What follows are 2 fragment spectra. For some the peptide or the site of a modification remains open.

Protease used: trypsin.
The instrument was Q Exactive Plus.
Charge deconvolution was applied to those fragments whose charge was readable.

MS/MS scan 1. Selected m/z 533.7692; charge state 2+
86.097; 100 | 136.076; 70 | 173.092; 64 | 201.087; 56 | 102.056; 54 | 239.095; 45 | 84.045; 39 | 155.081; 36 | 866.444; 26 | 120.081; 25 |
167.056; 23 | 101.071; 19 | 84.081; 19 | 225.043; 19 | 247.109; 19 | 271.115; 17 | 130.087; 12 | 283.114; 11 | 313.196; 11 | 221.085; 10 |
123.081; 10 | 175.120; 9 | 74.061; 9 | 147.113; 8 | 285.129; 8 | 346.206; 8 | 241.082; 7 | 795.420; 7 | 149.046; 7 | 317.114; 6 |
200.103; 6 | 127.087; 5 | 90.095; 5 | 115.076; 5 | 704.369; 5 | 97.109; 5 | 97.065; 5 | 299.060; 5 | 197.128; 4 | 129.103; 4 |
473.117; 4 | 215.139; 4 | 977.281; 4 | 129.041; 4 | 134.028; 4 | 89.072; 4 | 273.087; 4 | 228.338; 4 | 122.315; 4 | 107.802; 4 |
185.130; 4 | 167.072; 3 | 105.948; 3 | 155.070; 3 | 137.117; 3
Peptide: not identified
Neutral mass: 1065.524 Da

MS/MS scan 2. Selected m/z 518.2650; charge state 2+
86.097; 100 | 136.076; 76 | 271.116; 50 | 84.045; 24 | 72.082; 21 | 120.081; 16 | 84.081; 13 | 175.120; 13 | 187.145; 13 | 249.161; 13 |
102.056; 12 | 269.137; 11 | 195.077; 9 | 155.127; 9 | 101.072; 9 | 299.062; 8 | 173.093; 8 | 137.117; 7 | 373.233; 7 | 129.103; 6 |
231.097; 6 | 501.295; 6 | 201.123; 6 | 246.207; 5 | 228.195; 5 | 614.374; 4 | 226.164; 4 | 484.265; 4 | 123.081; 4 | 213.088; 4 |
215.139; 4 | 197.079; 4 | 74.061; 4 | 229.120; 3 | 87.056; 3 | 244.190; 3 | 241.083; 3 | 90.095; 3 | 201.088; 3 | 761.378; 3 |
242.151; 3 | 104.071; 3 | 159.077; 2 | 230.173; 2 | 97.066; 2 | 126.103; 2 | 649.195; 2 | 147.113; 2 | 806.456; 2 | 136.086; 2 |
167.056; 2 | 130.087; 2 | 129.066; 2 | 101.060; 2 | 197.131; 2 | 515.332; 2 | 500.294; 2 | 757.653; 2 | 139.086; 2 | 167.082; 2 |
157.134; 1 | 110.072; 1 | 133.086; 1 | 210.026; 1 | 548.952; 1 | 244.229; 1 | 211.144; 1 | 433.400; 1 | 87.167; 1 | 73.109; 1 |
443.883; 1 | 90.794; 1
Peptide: EEYLQFAK[+8.0142], fair, 75%
Neutral mass: 1034.515 Da
Fragment ions:
84.045 imm(E-H2O)
86.097 imm(L/I)
101.072 imm(Q)
102.056 a1
120.081 imm(F)
136.076 imm(Y)
137.117 y1-H2O
155.127 y1
226.164 y2
231.097 a2
241.083 b2-H2O
242.151 int LQ
373.233 y3
484.265 y4-NH3
501.295 y4
614.374 y5